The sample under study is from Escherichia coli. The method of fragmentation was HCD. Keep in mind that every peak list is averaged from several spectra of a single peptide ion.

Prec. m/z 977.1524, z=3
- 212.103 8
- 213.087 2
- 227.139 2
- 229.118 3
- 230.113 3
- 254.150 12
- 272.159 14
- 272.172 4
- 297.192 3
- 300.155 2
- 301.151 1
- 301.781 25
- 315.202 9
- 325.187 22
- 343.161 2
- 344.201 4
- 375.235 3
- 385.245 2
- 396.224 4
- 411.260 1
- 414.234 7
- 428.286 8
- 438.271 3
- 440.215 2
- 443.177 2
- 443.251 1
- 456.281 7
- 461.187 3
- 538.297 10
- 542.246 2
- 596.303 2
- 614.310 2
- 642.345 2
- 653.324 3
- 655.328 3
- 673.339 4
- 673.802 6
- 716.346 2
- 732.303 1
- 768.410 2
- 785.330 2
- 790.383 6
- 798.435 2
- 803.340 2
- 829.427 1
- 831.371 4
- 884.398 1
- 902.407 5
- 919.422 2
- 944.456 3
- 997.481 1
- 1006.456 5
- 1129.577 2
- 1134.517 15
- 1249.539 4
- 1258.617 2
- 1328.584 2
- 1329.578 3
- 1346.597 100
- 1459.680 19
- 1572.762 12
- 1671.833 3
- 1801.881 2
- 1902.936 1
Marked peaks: 375.235 -> y3, 538.297 -> y4, 653.324 -> y5, 790.383 -> y6, 919.422 -> y7, 1006.456 -> y8, 1134.517 -> y10, 1249.539 -> y11, 1346.597 -> y12, 673.802 -> y12++, 1459.680 -> y13, 1572.762 -> y14, 1671.833 -> y15, 272.159 -> b3, 456.281 -> b5, 642.345 -> b7, 798.435 -> b9, 1129.577 -> b12, 1258.617 -> b13, 902.407 -> y7-NH3, 1328.584 -> y12-H2O, 1329.578 -> y12-NH3, 254.150 -> b3-H2O, 325.187 -> b4-H2O, 438.271 -> b5-H2O, 428.286 -> a5, 212.103 -> int ASA-H2O, 213.087 -> int PD, 229.118 -> int EV, 230.113 -> int ASA, 300.155 -> int IAD, 343.161 -> int ADGV, 443.251 -> int TEVL, 461.187 -> int TETE
What it could be: {"IASAIADGVTETEVLLPDGASEHDYSLR": "99%"}
PTMs: none
Calculated mass: 2928.4353 Da
Explained intensity: 75%
Backbone bonds with an ion: 17 of 27
Residues the ladder does not order: I1-S3, A4-I5, A6-D7, G8-V9, T10-T12, G19-A20, S26-R28